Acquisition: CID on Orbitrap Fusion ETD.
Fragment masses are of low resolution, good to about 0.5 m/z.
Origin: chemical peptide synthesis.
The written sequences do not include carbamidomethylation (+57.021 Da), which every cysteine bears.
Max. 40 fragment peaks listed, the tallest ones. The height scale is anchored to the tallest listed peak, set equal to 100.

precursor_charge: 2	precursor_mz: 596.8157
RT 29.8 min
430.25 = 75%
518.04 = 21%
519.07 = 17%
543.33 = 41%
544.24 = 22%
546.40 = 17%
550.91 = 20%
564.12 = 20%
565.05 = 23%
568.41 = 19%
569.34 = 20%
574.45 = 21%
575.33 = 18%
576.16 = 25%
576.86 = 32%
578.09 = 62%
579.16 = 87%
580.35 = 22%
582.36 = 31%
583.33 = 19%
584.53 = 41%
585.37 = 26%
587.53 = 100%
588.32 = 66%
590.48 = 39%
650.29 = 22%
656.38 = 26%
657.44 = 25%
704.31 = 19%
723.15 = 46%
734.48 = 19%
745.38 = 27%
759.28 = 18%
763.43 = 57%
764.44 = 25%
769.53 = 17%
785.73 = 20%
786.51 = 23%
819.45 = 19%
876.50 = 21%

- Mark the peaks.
  430.25 = y4 | 543.33 = y5 | 656.38 = y6 | 819.45 = y7 | 876.50 = y8 | 546.40 = y10++ | 650.29 = b6 | 763.43 = b7 | 745.38 = b7-H2O | 587.53 = p-H2O++ | 764.44 = b7 13C

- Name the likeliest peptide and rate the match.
  TSQGYILPEGK
Reliability: 99%